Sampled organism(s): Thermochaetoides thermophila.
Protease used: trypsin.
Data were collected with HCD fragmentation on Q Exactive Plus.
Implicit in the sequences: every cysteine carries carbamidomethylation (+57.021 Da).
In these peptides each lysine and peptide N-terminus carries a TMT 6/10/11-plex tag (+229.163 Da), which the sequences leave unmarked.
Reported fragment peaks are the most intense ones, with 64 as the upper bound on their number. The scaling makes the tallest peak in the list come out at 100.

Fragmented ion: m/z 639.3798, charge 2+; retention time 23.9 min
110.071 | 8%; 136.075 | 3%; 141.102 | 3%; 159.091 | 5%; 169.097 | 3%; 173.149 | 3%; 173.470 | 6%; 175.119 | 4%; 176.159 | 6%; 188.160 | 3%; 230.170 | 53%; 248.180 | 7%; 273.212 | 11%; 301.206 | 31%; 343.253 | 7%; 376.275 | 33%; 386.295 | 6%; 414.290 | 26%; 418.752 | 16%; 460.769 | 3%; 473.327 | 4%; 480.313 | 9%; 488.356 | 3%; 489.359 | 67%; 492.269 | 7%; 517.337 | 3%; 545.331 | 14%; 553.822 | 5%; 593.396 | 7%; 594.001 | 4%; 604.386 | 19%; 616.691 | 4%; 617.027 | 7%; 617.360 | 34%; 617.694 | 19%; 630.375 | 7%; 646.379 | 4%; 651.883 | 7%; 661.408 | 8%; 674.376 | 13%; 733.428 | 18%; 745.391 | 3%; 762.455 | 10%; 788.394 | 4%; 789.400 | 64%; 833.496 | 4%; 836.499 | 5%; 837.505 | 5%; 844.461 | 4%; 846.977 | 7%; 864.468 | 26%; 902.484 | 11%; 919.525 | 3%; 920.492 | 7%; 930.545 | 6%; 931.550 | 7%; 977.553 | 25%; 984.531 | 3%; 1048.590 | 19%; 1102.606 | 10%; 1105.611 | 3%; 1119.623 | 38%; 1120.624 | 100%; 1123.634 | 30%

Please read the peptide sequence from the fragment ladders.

For the precursor at m/z 639.3798 in charge state 2+, the neutral mass is 1276.745 Da.

For the y series, read from the C-terminus and start from water plus a proton (19.018):
y1 376.275: +357.257 = K(+229.16)
y2 489.359: +113.084 = L/I
y3 604.386: +115.027 = D
y4 733.428: +129.042 = E
y5 864.468: +131.040 = M
y6 977.553: +113.085 = L/I
What remains between the final y ion and the whole peptide (MH+)? 300.20 = A with the terminal +229.16

b series, read from the N-terminus, beginning at a proton (1.007):
b1 301.206: +300.199 = A with the terminal +229.16
b2 414.290: +113.084 = L/I
b3 545.331: +131.041 = M
b4 674.376: +129.045 = E
b5 789.400: +115.024 = D
b6 902.484: +113.084 = L/I
What remains between the final b ion and the whole peptide (MH+, less water)? 357.26 = K(+229.16)

Sequence matched: ALMEDLK (theoretical mass 1276.747 Da). These steps cannot tell L from I.

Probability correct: 0.99
Labelled peaks:
230.170,intact tag
273.212,a1
301.206,b1
376.275,y1
386.295,a2
414.290,b2
489.359,y2
517.337,a3
545.331,b3
604.386,y3
630.375,precursor-H2O++
646.379,a4
674.376,b4
733.428,y4
789.400,b5
864.468,y5
902.484,b6
977.553,y6
Apparently also in the isolation window: IHLWGM[Oxidation]PATGDLK/3 at m/z 638.36, with b2 480.313, b3 593.396, y4 661.408, y5 762.455, y6 833.496, b5 836.499, y7 930.545